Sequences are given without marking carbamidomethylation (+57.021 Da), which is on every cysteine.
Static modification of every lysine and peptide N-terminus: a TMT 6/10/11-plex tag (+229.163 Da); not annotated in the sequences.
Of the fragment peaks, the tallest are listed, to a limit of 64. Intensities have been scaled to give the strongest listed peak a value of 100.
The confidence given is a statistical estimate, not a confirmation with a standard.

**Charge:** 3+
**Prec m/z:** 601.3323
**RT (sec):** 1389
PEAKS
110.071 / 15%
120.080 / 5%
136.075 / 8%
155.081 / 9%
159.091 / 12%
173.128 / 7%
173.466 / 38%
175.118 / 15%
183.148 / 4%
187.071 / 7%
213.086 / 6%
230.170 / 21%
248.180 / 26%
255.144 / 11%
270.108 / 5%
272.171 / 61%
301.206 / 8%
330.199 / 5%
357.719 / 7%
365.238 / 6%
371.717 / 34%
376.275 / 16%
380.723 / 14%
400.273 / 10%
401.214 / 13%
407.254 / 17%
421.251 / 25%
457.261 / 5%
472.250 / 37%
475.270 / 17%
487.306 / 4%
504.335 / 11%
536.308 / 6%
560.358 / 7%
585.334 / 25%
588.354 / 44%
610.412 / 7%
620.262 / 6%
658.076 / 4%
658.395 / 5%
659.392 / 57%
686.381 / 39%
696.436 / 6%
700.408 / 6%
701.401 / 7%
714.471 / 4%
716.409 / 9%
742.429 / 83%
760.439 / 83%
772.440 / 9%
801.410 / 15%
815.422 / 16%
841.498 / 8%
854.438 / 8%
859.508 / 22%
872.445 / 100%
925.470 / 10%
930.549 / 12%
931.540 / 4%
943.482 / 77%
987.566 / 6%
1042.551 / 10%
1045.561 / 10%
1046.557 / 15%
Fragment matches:
175.12 y1
187.07 int GE
230.17 cleaved tag
255.14 y2-NH3
272.17 y2
401.21 y3
457.26 b3-H2O
472.25 y4
475.27 b3
560.36 a4
585.33 y5
588.35 b4
659.39 b5
686.38 y6
742.43 b6-H2O
760.44 b6
815.42 y7
841.50 b7-H2O
854.44 y8-H2O
859.51 b7
872.45 y8
925.47 y9-H2O
930.55 b8
943.48 y9
987.57 b9
1042.55 y10
Best match: SGTLATVAGETLAEPR
P(correct): 99%
Modifications: only the fixed ones | Chemical formula: C74[13C]4H133N20[15N]O27 | Precursor error: -1.9 ppm | Matched intensity: 66% | From protein: Copper-exporting ATPase-like protein (CTHT_0043360, G0S8T9) | Position in protein: 1901-1916 | Organism: Chaetomium thermophilum | Measured neutral mass: 1800.975 Da | Stretches of unproven order: S1-T3

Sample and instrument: The sample analysed here came from Thermochaetoides thermophila. Sample conditions: strain: CGMCC 3.17990; material: mycelium; medium: CCM medium; time: 3 days growth; temperature: 30, 50 and 55 °C mixed in one TMT set; fraction: 16. The digestion used trypsin. The instrument was Q Exactive Plus, and the fragmentation method was HCD.